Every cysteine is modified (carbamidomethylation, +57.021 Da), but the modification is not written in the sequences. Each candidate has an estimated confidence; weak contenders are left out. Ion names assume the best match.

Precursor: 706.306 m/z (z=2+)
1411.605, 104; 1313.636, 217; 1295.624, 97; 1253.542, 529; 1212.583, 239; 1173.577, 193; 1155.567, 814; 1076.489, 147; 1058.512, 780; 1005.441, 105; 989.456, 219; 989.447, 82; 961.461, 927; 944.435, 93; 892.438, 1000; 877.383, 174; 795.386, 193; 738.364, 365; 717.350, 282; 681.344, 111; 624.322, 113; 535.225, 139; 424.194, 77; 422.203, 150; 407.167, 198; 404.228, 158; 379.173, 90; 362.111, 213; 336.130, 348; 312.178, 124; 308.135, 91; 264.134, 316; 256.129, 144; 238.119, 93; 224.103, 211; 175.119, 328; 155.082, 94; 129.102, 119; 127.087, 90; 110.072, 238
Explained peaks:
y1 +R 175.119
y4 +ATG 404.228
y7 +PTD 717.350
y8 +C 877.383
y9 +Q 1005.441
b3 +[Gln->pyro-Glu]-QSH 336.130
b4 +A 407.167
b5 +Q 535.225
a3 308.135
a4 379.173
p 1411.605
internal SHAQ 424.194
imm H 110.072
Peptide call: [Gln->pyro-Glu]-QSHAQCPTDATGR (99%)
Cleavages seen: 6 of 12 | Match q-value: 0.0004 | Residues the ladder does not order: Q1-H3, P7-D9, A10-G12

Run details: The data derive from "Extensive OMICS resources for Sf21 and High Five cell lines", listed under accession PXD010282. Species listed for the study: Spodoptera frugiperda and Trichoplusia ni. Experimental condition: strain: Sf21; material: cells; extract: tryptic peptides, high pH reversed-phase prefractionated; method: MaxQuant Andromeda peak list, HCD FTMS. The sample was digested using trypsin. Peaks come from MaxQuant's processed lists, in which most multiply charged fragments are given as 1+.